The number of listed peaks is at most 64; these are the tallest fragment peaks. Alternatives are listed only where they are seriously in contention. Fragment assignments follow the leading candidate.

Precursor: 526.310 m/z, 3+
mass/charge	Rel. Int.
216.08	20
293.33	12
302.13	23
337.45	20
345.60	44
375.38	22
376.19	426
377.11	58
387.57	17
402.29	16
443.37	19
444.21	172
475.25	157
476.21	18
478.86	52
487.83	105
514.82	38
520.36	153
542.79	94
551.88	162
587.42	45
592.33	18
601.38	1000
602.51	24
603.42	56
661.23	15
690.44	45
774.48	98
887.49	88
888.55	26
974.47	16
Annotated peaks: 376.19: y_1+ +K[TMT6plex]; 475.25: y_2+ +V; 603.42: y_3+ +Q; 302.13: y_3++; 690.44: y_4+ +S; 345.60: y_4++; 774.48: b_5+; 887.49: b_6+ +L; 444.21: b_6++; 974.47: b_7+ +S; 487.83: b_7++; 551.88: b_8++ +Q; 601.38: b_9++ +V; 478.86: b_7-H2O++; 542.79: b_8-H2O++; 520.36: parent-H2O+++; 377.11: y_1+ iso1; 476.21: y_2+ iso1; 888.55: b_6+ iso1
Sequence: [TMT6plex]-QMGDILSQVK[TMT6plex] (0.99)
Elemental formula: C63[13C]8H123N15[15N]2O20S | Bonds covered: 5 of 9 | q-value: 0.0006 | Observed mass: 1575.908 Da

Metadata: The study's record names Homo sapiens and Mus musculus. The study asks how loss or mutation of the proteasome shuttle UBQLN2, linked to familial ALS/FTD, changes the proteome of mouse neural tissue. This dataset is one TMT10-plex of hippocampus from Ubqln2 knockout and wild-type littermate male mice. It was split into 12 high-pH reversed-phase fractions, each analysed by SPS-MS3. Recorded for this sample: material: hippocampus; tmt channels: Ubqln2 knockout and wild type littermates mixed; method: TMT10-plex SPS-MS3, Orbitrap Fusion; fraction: 2. Proteins were proteolysed with trypsin. The fragmentation method was CID. Fragment tolerance: 0.5 m/z.